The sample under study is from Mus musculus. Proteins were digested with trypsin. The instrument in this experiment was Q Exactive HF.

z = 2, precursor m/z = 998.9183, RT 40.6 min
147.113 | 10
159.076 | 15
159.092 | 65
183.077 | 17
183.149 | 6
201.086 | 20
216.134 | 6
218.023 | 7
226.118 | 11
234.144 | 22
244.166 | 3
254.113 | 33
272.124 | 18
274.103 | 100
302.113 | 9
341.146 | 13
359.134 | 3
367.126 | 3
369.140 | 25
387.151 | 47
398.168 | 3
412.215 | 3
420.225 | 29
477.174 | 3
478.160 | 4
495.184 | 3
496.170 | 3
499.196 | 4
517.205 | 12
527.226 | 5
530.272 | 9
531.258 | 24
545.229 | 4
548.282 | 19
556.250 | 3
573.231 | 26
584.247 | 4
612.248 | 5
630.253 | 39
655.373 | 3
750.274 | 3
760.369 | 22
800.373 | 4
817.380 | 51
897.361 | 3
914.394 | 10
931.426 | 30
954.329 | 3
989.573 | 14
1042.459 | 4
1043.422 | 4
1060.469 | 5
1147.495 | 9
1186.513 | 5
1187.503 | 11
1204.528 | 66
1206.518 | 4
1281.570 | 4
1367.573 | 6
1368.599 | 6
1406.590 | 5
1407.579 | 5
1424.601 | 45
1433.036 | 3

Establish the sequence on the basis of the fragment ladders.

The precursor m/z of 998.9183 at charge 2+ translates to a neutral mass of 1995.822 Da.

y ladder, read from the C-terminal end, beginning with water plus a proton (19.018):
y1 147.113: +128.095 = K
y2 234.144: +87.031 = S
y3 420.225: +186.081 = W
y4 548.282: +128.057 = Q
y6 760.369: +212.087 = a gap that could be D + P
y7 817.380: +57.011 = G
y8 931.426: +114.046 = N
y9 1060.469: +129.043 = E
y10 1147.495: +87.026 = S
y11 1204.528: +57.033 = G
y12 1367.573: +163.045 = Y
y13 1424.601: +57.028 = G
From: last y ion; to: whole peptide (MH+); difference: 572.23 = an unresolved gap

b ladder, starting at 1.007 for a proton, read from the N-terminus:
b2 201.086: +200.079 = a gap that could be A + E
b3 272.124: +71.038 = A
b4 387.151: +115.027 = D
b5 573.231: +186.080 = W
b6 630.253: +57.022 = G

That gives (200.079 Da)ADWGYGSENG(212.087 Da)QWSK; these steps do not settle the rest.

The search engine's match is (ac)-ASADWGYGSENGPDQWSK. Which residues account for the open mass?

(ac)-AS accounts for the 200.079 gap (calc. 200.080).
PD accounts for the 212.087 gap (calc. 212.080).
Peptide mass: 1995.823 Da (calculated).

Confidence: 99%
What each peak is: y1 (147.113), y2 (234.144), y3 (420.225), y4 (548.282), y6 (760.369), y7 (817.380), y8 (931.426), y9 (1060.469), y10 (1147.495), y11 (1204.528), y12 (1367.573), y13 (1424.601), b2 (201.086), b3 (272.124), b4 (387.151), b5 (573.231), b6 (630.253), y2-H2O (216.134), y4-H2O (530.272), y4-NH3 (531.258), y8-NH3 (914.394), y9-H2O (1042.459), y11-H2O (1186.513), y11-NH3 (1187.503), y13-H2O (1406.590), y13-NH3 (1407.579), b2-H2O (183.077), b3-H2O (254.113), b4-H2O (369.140), b6-H2O (612.248), int(SA) (159.076), int(SAD) (274.103), int(DW) (302.113), int(PDQ) (341.146), int(DWG) (359.134), int(ENGP) (398.168), int(DQWS) (517.205), int(PDQW) (527.226), W immonium (159.092)